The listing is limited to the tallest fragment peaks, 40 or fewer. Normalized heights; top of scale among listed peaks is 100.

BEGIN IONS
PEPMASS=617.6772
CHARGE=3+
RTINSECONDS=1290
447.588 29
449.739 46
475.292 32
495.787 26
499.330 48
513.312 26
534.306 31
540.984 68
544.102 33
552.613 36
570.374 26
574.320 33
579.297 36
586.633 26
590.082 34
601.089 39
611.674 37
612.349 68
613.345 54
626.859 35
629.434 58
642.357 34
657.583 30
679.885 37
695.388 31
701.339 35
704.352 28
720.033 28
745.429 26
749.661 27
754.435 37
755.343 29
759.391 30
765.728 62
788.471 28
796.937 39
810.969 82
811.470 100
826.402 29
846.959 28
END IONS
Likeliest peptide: TELLAKKQLPTEHTEL
Match probability: 90%
Also possible: none close
Chemical formula: C82H139N21O27
Monoisotopic mass: 1850.0149 Da
Precursor mass error: -2.8 ppm
Intensity explained: 10%
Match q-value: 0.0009
Protein: Carboxylesterase 1E (Ces1e, Q64176)
Ion assignments: 826.402 y7 | 754.435 y13^2 | 540.984 y14^3 | 745.429 b13^2

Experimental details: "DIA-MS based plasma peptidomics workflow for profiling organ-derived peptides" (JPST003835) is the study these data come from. Sample organism: Mus musculus. Sample conditions: material: liver; extract: endogenous peptide extract. Proteolytic digestion was not part of the sample preparation. The experiment used timsTOF HT as its mass spectrometer.